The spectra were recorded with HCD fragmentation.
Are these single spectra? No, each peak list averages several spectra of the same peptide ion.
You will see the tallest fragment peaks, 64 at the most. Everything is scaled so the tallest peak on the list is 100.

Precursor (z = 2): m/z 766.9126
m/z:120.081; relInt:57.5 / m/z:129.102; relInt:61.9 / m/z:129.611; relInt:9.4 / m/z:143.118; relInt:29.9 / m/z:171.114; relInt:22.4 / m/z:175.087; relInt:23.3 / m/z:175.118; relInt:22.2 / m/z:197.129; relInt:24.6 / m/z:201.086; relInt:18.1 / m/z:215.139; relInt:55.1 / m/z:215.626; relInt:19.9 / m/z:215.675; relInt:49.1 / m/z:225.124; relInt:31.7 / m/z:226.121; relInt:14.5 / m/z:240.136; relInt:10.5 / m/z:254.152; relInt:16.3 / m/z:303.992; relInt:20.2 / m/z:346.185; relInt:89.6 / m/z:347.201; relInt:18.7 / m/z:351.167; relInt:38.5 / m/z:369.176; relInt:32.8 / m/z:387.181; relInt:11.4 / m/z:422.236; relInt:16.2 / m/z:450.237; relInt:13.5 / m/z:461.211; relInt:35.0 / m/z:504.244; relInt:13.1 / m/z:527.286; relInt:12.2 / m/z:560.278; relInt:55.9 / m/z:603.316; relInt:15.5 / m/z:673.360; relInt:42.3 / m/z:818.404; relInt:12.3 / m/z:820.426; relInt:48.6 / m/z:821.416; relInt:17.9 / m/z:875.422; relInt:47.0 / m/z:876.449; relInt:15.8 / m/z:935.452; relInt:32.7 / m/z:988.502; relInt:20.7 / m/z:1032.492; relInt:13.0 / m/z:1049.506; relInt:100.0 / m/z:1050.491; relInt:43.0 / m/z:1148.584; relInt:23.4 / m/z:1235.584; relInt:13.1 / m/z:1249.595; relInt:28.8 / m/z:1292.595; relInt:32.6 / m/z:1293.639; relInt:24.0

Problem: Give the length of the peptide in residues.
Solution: Peptide length = 17 residues.

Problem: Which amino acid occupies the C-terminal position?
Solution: It is arginine (R).

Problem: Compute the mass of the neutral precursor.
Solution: 1531.811 Da = 2 × (m/z − 1.00728).

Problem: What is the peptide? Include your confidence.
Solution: AVLGGFLGNTVGGGTGR - confident, 99%

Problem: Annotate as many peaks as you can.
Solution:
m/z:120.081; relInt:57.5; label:imm F / m/z:129.102; relInt:61.9; label:unassigned / m/z:129.611; relInt:9.4; label:unassigned / m/z:143.118; relInt:29.9; label:a(2) / m/z:171.114; relInt:22.4; label:b(2) / m/z:175.087; relInt:23.3; label:unassigned / m/z:175.118; relInt:22.2; label:y(1) / m/z:197.129; relInt:24.6; label:unassigned / m/z:201.086; relInt:18.1; label:unassigned / m/z:215.139; relInt:55.1; label:unassigned / m/z:215.626; relInt:19.9; label:unassigned / m/z:215.675; relInt:49.1; label:unassigned / m/z:225.124; relInt:31.7; label:unassigned / m/z:226.121; relInt:14.5; label:unassigned / m/z:240.136; relInt:10.5; label:unassigned / m/z:254.152; relInt:16.3; label:unassigned / m/z:303.992; relInt:20.2; label:unassigned / m/z:346.185; relInt:89.6; label:unassigned / m/z:347.201; relInt:18.7; label:unassigned / m/z:351.167; relInt:38.5; label:unassigned / m/z:369.176; relInt:32.8; label:unassigned / m/z:387.181; relInt:11.4; label:unassigned / m/z:422.236; relInt:16.2; label:unassigned / m/z:450.237; relInt:13.5; label:unassigned / m/z:461.211; relInt:35.0; label:unassigned / m/z:504.244; relInt:13.1; label:y(6) / m/z:527.286; relInt:12.2; label:b(6)-H2O / m/z:560.278; relInt:55.9; label:unassigned / m/z:603.316; relInt:15.5; label:y(7) / m/z:673.360; relInt:42.3; label:unassigned / m/z:818.404; relInt:12.3; label:y(9) / m/z:820.426; relInt:48.6; label:unassigned / m/z:821.416; relInt:17.9; label:unassigned / m/z:875.422; relInt:47.0; label:y(10) / m/z:876.449; relInt:15.8; label:unassigned / m/z:935.452; relInt:32.7; label:unassigned / m/z:988.502; relInt:20.7; label:y(11) / m/z:1032.492; relInt:13.0; label:unassigned / m/z:1049.506; relInt:100.0; label:unassigned / m/z:1050.491; relInt:43.0; label:unassigned / m/z:1148.584; relInt:23.4; label:unassigned / m/z:1235.584; relInt:13.1; label:unassigned / m/z:1249.595; relInt:28.8; label:y(14) / m/z:1292.595; relInt:32.6; label:unassigned / m/z:1293.639; relInt:24.0; label:unassigned

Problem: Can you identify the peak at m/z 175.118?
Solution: m/z 175.118 represents y(1), namely the last residue (R), charge 1+.

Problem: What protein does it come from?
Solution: Outer membrane lipoprotein SlyB (slyB, P0A905), residues 68 to 84.